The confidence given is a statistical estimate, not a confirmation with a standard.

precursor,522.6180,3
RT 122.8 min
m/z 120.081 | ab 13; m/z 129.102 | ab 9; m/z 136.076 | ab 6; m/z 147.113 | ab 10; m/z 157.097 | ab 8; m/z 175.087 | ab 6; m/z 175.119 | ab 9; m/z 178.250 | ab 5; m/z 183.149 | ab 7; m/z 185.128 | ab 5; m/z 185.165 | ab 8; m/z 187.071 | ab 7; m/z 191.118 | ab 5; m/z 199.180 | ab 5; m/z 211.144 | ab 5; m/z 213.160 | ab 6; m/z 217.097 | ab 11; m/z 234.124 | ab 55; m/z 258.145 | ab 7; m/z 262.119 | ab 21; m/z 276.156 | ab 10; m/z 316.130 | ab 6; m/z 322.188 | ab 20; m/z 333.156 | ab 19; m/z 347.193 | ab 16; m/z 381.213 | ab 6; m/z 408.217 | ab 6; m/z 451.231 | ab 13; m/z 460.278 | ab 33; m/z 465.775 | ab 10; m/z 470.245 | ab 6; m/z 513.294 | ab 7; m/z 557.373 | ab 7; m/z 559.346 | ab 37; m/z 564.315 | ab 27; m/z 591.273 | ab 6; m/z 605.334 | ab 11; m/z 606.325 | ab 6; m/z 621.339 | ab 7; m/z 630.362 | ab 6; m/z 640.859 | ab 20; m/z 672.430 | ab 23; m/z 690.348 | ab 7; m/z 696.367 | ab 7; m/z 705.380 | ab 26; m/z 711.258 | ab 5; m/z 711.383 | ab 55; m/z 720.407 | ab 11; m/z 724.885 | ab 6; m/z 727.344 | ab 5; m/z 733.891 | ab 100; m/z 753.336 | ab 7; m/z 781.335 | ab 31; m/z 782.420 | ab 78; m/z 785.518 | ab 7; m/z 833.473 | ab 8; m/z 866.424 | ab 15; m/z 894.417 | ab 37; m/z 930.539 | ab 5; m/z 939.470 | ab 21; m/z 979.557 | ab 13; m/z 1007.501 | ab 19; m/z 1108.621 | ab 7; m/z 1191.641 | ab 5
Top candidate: VGEATETALIVLAEK, carrying a sodium ion in place of a proton (+21.982 Da) at an undetermined site
ID confidence: high, 90%
Organism: Caenorhabditis elegans | Precursor neutral mass: 1564.832 Da
Fragment assignments:
  129.102 a2
  147.113 y1
  157.097 b2
  185.128 AL internal
  185.165 IV-CO internal
  187.071 GE internal
  213.160 IV internal
  258.145 a3
  276.156 y2
  347.193 y3
  460.278 y4
  559.346 y5
  605.334 y11 2+
  640.859 y12 2+
  672.430 y6
  696.367 y13-H2O 2+
  705.380 y13 2+
  724.885 y14-H2O 2+
  733.891 y14 2+
  753.336 a8
  781.335 b8
  785.518 y7
  866.424 a9
  894.417 b9
  1007.501 b10
  1108.621 y10

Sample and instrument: organism=Caenorhabditis elegans. The digest was prepared with trypsin. Spectra were recorded on Orbitrap Fusion Lumos using HCD fragmentation.